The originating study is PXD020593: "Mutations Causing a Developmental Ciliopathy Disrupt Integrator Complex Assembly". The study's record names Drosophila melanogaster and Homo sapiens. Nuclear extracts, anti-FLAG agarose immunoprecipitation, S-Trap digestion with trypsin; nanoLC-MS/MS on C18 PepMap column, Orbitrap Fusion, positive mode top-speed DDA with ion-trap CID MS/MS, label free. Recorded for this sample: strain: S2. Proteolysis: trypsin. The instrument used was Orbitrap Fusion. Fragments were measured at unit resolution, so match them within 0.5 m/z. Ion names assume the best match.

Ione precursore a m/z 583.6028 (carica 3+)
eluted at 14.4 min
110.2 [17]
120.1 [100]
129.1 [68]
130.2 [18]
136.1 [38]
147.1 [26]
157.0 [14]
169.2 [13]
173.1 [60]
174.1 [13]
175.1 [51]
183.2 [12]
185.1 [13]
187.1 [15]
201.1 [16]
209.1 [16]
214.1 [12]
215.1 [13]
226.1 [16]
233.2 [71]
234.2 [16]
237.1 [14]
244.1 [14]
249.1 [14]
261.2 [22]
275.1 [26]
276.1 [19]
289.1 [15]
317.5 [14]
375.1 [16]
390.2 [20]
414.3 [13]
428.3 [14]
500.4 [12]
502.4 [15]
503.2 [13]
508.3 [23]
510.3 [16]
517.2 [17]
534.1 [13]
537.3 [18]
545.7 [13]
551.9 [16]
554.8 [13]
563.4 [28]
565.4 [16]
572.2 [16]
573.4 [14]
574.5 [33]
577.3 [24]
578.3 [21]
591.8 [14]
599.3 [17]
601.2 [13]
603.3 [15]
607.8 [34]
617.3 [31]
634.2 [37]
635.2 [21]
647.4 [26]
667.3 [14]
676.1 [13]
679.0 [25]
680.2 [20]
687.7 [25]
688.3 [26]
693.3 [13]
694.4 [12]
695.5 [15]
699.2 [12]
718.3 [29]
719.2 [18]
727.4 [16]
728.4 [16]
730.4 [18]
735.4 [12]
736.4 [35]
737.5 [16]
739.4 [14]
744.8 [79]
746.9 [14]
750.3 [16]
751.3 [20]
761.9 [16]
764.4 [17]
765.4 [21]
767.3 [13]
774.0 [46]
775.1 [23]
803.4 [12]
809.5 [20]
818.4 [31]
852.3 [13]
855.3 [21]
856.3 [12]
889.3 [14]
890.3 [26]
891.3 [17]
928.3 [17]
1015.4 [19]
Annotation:
ion	m/z
y1	175.1
y2	289.1
y3	390.2
y5	617.3
y6	718.3
y7	855.3
y7(2+)	428.3
y8	1015.4
y8(2+)	508.3
y9(2+)	572.2
y10(2+)	607.8
y11(2+)	687.7
y12(2+)	744.8
y13(2+)	818.4
b2	261.2
b3	375.1
a2	233.2
imm(F)	120.1
y7 isotope	856.3
Assignment: LFNC[+57.0215]AQC[+57.0215]HTNLTNR, probability 99%
Cleavages seen: 12 of 13
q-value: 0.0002
Neutral mass: 1747.787 Da